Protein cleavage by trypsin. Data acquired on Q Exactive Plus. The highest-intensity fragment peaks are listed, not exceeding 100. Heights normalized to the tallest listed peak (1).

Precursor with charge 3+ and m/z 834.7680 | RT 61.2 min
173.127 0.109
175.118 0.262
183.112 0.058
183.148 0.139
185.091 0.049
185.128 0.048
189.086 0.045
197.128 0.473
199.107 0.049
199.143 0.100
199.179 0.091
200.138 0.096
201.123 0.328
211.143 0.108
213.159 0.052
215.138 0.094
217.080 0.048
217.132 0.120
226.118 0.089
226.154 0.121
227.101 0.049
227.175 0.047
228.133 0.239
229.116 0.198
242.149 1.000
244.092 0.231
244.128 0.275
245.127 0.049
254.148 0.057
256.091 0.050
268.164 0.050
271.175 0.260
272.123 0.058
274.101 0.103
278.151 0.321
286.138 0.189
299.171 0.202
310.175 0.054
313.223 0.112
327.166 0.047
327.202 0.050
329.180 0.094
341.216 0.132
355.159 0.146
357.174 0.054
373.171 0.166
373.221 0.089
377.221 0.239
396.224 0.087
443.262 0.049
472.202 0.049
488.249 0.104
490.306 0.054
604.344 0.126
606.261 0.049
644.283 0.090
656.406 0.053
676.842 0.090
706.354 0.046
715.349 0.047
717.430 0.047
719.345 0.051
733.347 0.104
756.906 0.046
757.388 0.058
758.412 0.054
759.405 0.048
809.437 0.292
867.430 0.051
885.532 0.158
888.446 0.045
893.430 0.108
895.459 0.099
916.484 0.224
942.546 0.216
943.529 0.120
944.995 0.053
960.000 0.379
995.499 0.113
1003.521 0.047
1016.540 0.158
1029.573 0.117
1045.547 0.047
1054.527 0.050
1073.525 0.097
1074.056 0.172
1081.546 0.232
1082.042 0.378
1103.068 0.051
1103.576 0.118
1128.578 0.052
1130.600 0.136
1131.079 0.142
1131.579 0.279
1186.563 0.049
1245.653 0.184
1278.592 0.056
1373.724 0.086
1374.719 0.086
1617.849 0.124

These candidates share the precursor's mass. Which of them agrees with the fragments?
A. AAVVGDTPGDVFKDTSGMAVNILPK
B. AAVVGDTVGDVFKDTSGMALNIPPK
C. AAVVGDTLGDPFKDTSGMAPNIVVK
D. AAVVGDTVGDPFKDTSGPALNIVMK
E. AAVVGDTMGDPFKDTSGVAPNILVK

Option D. Totals of matched b and y ions: 13 for A, 10 for B, 8 for C, 21 for D and 6 for E.

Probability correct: 0.99
Annotation:
278.151 y2 +MK
377.221 y3 +V
490.306 y4 +I
604.344 y5 +N
717.430 y6 +L
885.532 y8 +PA
443.262 y8^2+
942.546 y9 +G
1029.573 y10 +S
1245.653 y12 +DT
1373.724 y13 +K
1617.849 y15 +PF
809.437 y15^2+
895.459 y17^2+ +GD
944.995 y18^2+ +V
995.499 y19^2+ +T
1081.546 y21^2+ +GD
1131.079 y22^2+ +V
242.149 b3 +AAV
341.216 b4 +V
893.430 b19^2+
867.430 b10-H2O
1054.527 b22-H2O^2+
313.223 a4
226.118 int(GPA)
256.091 int(GDT-H2O)
272.123 int(VGD)
274.101 int(GDT)
299.171 int(ALN)
327.202 int(NIV)
373.171 int(VGDT)
373.221 int(PFK)
396.224 int(PALN)
488.249 int(DPFK)
1082.042 y21^2+ 13C
1131.579 y22^2+ 13C
1374.719 y13 13C